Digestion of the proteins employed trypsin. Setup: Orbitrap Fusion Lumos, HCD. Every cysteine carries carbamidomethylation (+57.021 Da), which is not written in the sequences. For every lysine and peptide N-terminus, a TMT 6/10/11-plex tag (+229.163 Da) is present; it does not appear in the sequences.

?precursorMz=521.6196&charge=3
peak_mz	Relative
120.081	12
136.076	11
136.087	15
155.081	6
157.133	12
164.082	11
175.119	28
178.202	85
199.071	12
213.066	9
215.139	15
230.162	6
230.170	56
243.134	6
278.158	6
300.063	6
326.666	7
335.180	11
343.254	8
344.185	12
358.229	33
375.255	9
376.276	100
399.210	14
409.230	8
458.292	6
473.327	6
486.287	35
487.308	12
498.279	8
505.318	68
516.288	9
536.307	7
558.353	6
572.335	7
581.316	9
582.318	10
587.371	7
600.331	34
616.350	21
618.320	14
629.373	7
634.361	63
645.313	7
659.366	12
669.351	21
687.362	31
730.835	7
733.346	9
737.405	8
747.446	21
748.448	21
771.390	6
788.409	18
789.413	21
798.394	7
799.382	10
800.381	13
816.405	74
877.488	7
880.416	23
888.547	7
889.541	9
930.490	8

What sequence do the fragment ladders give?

Precursor (3+) at m/z 521.6196: neutral mass 1561.837 Da.

We read the y series from the C-terminus, starting from water plus a proton (19.018):
y1 376.276: +357.258 = K(+229.16)
y2 505.318: +129.042 = E
y3 634.361: +129.043 = E
y4 747.446: +113.085 = L/I
Subtract the last y ion from the whole peptide (MH+): 815.40 = a stretch of undetermined residues

b series, read from the N-terminus, starting from a proton (1.007):
b1 358.229: +357.222 = Q with the terminal +229.16
b2 486.287: +128.058 = Q
b3 600.331: +114.044 = N
b4 687.362: +87.031 = S
b5 816.405: +129.043 = E

QQNSELEEK, calculated mass 1561.835 Da, is the peptide that was matched. Note that the steps do not separate L from I.

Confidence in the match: high, 99%
Peak assignments: 376.276 (y1) | 816.405 (b5) | 505.318 (y2) | 634.361 (y3) | 230.170 (whole tag) | 486.287 (b2) | 600.331 (b3) | 358.229 (b1) | 687.362 (b4) | 616.350 (y3-H2O) | 669.351 (b4-H2O) | 747.446 (y4) | 788.409 (a5) | 215.139 (internal-EL-CO) | 659.366 (a4) | 487.308 (y2-H2O) | 799.382 (b5-NH3) | 582.318 (b3-H2O) | 798.394 (b5-H2O) | 572.335 (a3) | 243.134 (internal-EL) | 458.292 (a2)